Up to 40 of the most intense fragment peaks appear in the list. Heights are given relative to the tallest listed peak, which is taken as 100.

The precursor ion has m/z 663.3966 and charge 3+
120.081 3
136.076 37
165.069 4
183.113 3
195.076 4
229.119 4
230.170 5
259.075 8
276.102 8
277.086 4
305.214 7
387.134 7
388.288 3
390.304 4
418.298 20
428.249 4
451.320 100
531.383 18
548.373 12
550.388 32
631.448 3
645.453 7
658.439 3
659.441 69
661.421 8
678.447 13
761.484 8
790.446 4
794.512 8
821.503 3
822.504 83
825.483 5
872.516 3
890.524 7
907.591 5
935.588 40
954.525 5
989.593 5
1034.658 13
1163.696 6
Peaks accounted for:
- imm(Y), 136.076
- int(VE), 229.119
- int(EM(ox)-18), 259.075
- int(M(ox)Q), 276.102
- int(EM(ox)), 277.086
- tag ion, 305.214
- a1, 390.304
- b1, 418.298
- y1, 451.320
- b2, 531.383
- y2, 550.388
- a3, 631.448
- b3, 659.441
- y3-17, 661.421
- y3, 678.447
- y4-64, 761.484
- a4, 794.512
- b4, 822.504
- y4, 825.483
- y5-64, 890.524
- a5, 907.591
- b5, 935.588
- y5, 954.525
- y6-64, 989.593
- b6, 1034.658
- b7, 1163.696
Match: (tmtpro)-ILQYIVEM(ox)QVK(tmtpro)
How sure: confident, 99%
Could also be: none found
PTMs: a TMTpro tag on the N-terminus, oxidation on M8 and a TMTpro tag on K11 | Formula: C79[13C]14H156N16[15N]4O24S | Monoisotopic mass: 1987.1673 Da | Error: +0.3 ppm | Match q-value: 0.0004 | Protein: Titin (TTN, A0A9F5I8Y1) | Location: 22456-22466 | Species: Python bivittatus

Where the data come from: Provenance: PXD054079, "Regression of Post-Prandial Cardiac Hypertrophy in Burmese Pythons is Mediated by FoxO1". Material from Python bivittatus was analysed. Sample conditions: material: heart ventricle tissue; mixed: pooled feeding timepoints (TMT multiplex). Proteins were proteolysed with trypsin. Acquisition instrument: Q Exactive HF-X. Fragments with a clear isotope pattern were recalculated as singly charged ions.